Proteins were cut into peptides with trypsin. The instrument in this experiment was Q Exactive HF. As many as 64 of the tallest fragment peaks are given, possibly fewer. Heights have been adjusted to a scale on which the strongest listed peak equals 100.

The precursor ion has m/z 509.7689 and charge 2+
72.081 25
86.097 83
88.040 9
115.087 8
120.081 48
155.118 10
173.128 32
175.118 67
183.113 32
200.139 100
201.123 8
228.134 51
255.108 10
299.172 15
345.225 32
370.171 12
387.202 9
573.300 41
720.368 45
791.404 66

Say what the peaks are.
- immonium V, 72.081
- immonium L/I, 86.097
- immonium D, 88.040
- immonium F, 120.081
- y1, 175.118
- a2, 200.139
- b2, 228.134
- b3, 299.172
- y3-NH3, 370.171
- y3, 387.202
- y5, 573.300
- y6, 720.368
- y7, 791.404

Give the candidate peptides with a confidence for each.
NLAFSVPDR
Estimated confidence: 99%
Next best: none in contention

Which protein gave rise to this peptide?
Hemolysin family protein (PWF71_10450, A0AAJ5V8L1, Microbacterium maritypicum), residues 126 to 134; number of other genes with the same peptide: 2.

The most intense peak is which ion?
m/z 200.139 = a2; the first 2 residues (NL), charge 1+, minus CO.

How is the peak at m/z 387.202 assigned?
At m/z 387.202: y3, corresponding to the last 3 residues (PDR), charge 1+.